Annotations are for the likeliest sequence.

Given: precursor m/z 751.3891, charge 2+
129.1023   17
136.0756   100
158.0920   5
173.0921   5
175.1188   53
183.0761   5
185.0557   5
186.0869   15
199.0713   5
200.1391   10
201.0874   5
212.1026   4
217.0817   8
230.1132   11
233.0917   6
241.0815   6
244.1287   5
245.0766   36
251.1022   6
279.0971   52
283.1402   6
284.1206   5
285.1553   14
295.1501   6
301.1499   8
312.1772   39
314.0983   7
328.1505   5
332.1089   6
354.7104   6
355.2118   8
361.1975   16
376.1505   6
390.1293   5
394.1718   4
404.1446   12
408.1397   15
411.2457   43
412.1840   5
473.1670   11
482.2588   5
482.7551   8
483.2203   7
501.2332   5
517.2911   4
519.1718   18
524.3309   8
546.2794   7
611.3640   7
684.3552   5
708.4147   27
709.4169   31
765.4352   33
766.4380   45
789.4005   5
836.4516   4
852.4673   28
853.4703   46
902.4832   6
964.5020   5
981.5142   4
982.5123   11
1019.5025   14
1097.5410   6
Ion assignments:
| m/z | ion |
|---|---|
| 546.2794 | y5 |
| 789.4005 | y7 |
| 902.4832 | y8 |
| 201.0874 | b2 |
| 501.2332 | b5 |
| 183.0761 | b2-H2O |
| 284.1206 | b3-H2O |
| 412.1840 | b4-H2O |
| 483.2203 | b5-H2O |
| 173.0921 | a2 |
Leading candidate: EATQAVLDKPETLS
Est. probability: 70%

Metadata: The biological source of the sample is Mus musculus. The digestion used trypsin. Note that the data were acquired on Q Exactive HF with HCD fragmentation.